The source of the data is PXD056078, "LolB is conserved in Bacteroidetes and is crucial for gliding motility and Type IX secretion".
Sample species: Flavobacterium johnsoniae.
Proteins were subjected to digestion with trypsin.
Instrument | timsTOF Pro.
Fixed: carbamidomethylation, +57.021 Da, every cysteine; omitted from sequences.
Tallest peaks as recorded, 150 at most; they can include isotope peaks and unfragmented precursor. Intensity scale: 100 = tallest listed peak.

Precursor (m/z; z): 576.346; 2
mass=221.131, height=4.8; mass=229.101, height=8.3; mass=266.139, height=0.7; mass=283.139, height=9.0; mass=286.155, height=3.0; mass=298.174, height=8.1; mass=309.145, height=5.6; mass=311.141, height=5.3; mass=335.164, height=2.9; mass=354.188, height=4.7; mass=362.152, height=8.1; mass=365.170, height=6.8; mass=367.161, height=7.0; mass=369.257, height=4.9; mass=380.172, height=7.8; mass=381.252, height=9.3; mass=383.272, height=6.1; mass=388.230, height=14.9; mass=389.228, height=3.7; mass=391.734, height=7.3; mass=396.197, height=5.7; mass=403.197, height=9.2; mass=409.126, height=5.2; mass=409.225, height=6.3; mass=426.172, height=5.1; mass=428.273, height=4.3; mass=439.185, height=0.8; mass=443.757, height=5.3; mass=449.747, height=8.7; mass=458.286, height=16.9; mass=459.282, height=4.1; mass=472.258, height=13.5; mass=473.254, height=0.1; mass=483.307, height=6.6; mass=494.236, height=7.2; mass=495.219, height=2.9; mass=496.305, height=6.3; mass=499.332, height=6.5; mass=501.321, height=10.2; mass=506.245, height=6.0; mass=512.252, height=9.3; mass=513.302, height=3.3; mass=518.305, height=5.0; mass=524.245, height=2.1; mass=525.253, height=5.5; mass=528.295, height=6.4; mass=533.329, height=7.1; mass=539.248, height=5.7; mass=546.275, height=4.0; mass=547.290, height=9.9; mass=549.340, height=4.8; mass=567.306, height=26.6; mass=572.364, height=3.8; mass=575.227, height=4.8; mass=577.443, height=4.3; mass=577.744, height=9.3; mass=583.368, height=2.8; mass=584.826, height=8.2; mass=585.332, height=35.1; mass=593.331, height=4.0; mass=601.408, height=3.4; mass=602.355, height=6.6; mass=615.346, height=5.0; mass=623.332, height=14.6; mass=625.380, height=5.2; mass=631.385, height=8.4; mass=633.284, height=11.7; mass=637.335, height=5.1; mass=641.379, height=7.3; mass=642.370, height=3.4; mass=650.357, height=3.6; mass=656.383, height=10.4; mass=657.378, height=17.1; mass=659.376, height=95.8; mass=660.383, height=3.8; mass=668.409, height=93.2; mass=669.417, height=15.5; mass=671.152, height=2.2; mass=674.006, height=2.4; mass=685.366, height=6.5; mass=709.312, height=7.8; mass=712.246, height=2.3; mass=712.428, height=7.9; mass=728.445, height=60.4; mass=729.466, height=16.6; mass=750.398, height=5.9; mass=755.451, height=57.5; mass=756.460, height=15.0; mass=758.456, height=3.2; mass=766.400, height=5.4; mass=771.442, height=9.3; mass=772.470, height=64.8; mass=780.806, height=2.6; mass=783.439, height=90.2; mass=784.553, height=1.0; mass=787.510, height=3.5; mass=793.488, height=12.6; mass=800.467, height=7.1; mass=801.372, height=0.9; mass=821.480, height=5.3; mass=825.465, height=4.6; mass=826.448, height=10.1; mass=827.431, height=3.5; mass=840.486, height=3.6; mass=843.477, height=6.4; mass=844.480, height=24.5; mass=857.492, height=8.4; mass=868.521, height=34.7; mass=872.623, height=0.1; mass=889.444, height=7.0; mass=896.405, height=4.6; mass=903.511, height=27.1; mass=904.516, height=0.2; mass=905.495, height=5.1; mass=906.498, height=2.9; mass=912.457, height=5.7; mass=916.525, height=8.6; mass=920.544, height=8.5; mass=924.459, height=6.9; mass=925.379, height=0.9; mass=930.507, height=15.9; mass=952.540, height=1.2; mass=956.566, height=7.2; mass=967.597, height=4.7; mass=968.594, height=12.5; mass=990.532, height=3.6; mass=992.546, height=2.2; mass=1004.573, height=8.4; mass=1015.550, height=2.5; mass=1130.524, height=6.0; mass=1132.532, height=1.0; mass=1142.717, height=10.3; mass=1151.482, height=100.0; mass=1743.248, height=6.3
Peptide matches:
#1 SPVIVALPMPK, probability 0.90
Monoisotopic mass: 1150.6784 Da; Explained intensity: 12%; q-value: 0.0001; Measured neutral mass: 1150.677 Da
Peaks accounted for:
m/z 472.258: y4+
m/z 585.332: y5+
m/z 656.383: y6+
m/z 755.451: y7+
m/z 868.521: y8+
m/z 967.597: y9+
m/z 496.305: b5+
m/z 549.340: b6-H2O+
m/z 756.460: y7+ 13C